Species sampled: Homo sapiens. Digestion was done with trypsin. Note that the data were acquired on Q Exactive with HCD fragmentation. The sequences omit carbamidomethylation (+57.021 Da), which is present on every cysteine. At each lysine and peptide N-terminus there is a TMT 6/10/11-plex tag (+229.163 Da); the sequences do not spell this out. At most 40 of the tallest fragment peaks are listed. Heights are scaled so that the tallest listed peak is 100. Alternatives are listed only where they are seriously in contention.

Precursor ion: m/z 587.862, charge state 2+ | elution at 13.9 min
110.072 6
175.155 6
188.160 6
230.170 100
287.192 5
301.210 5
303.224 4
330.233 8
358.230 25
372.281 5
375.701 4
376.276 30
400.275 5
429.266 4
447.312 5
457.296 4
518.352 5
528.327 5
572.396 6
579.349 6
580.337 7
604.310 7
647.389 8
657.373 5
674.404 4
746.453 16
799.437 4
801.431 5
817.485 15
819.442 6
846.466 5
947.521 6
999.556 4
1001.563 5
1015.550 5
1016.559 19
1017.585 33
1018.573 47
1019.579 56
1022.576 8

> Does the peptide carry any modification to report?
None.

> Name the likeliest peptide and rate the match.
QAVEAAK [99%]

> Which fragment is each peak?
y1 376.28
y2 447.31
y3 518.35
y4 647.39
y5 746.45
y6 817.49
b1 358.23
b2 429.27
b3 528.33
b4 657.37
b6 799.44
a1 330.23
p-NH3^2 579.35
cleaved tag 230.17

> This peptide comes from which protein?
Small ribosomal subunit protein mS22 (MRPS22, P82650), residues 117 to 123.

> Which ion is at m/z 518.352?
mz=518.352; ion=y3; description=the last 3 residues (AAK), charge 1+

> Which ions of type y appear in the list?
y1, y2, y3, y4, y5 and y6.